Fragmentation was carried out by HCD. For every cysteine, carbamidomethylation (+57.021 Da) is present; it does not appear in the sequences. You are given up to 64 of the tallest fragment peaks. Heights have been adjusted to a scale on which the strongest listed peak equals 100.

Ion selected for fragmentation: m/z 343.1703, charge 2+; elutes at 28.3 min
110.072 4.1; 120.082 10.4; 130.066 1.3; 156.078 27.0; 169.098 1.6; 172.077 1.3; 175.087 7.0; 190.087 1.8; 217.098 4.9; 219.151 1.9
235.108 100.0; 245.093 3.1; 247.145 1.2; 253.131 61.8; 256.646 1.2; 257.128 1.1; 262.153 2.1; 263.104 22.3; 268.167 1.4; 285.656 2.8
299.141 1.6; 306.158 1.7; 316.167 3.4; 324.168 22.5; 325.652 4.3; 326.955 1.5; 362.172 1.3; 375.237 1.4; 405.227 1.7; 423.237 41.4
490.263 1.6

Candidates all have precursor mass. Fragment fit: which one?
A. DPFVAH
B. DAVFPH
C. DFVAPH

C

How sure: near certain, 98%
Identified fragments:
a2 235.11
y2 253.13
y4 423.24
y1 156.08
y3 324.17
b2 263.10
imm. F 120.08
imm. H 110.07
b2-18 245.09
y5^2 285.66
internal-FV-28 219.15
y3-18 306.16
y4-18 405.23
internal-AP 169.10
internal-VAP 268.17
b3 362.17
internal-FV 247.15